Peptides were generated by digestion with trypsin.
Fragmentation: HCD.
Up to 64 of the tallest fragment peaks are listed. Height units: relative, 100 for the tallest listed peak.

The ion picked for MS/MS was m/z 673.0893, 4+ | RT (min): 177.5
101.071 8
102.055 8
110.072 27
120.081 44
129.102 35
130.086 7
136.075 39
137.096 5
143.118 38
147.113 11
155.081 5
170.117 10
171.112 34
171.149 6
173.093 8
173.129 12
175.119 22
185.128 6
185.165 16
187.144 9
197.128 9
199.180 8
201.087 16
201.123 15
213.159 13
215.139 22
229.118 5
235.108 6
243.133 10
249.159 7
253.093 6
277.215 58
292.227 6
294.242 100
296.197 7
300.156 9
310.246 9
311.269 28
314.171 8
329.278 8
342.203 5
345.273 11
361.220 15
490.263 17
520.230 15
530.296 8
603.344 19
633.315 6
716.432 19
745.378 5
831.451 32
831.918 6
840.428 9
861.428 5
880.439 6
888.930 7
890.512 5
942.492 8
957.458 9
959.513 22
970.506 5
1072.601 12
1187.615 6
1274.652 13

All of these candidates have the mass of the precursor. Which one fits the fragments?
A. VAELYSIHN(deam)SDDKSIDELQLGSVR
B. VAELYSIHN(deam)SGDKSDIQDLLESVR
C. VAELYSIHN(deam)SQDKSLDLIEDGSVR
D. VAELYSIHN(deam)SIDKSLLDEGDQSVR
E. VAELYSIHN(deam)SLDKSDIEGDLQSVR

B, i.e. VAELYSIHN(deam)SGDKSDIQDLLESVR. Matching the b and y ions to the spectrum gives 7 for A, 15 for B, 7 for C, 7 for D and 7 for E.

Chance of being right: 0.99
Matched peaks: imm Q 101.071; imm E 102.055; imm H 110.072; imm Y 136.075; a2 143.118; b2 171.112; y1 175.119; b3 300.156; int. AEL 314.171; int. DLL 342.203; y3 361.220; y4 490.263; y5 603.344; y6 716.432; y7 831.451; y22+++ 840.428; y16++ 888.930; y8-NH3 942.492; y17++ 957.458; y8 959.513; y9 1072.601; y10 1187.615; y11 1274.652